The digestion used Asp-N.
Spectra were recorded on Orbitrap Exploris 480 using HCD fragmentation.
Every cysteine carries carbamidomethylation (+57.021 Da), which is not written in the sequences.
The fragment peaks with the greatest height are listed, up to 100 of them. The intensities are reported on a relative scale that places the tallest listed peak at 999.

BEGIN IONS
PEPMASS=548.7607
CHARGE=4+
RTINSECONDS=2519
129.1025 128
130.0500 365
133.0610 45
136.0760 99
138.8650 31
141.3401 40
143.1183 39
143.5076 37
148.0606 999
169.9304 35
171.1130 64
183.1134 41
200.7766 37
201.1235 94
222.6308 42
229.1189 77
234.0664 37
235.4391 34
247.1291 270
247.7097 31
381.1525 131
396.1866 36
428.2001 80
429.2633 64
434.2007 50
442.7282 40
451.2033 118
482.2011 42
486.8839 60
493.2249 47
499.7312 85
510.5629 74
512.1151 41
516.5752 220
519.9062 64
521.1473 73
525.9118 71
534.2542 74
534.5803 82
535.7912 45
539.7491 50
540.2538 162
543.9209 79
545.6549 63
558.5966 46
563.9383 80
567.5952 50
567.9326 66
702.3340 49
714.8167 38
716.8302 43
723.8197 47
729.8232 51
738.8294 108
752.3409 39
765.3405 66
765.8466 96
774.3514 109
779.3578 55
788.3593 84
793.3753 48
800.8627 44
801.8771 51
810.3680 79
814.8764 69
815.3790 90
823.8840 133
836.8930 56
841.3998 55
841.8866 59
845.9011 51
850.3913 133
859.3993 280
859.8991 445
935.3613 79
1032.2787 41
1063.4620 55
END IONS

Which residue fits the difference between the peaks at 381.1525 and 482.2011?
The match is threonine (T): gap 101.0486, residue mass 101.0477.

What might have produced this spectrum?
DQHTNSDHKPTNTVAAVEVE, 0.99

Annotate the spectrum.
y1 148.0606, y2 247.1291, b3 381.1525, b4 482.2011, b8 935.3613, b9 1063.4620, b13^2 738.8294, b14^2 788.3593, b14^3 525.9118, b15^2 823.8840, b16^2 859.3993, y1-H2O 130.0500, y2-H2O 229.1189, b13-H2O^2 729.8232, b14-H2O^2 779.3578, b15-H2O^2 814.8764, b16-H2O^2 850.3913, internal VA-CO 143.1183, internal VA 171.1130, internal TV-H2O 183.1134, internal TV 201.1235, b15-H2O^2 iso1 815.3790, b16^2 iso1 859.8991

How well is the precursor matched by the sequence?
Referenced to the computed m/z of 548.7608, the error is -0.2 ppm.

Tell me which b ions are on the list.
b3, b4, b8, b9, b13, b14, b15 and b16.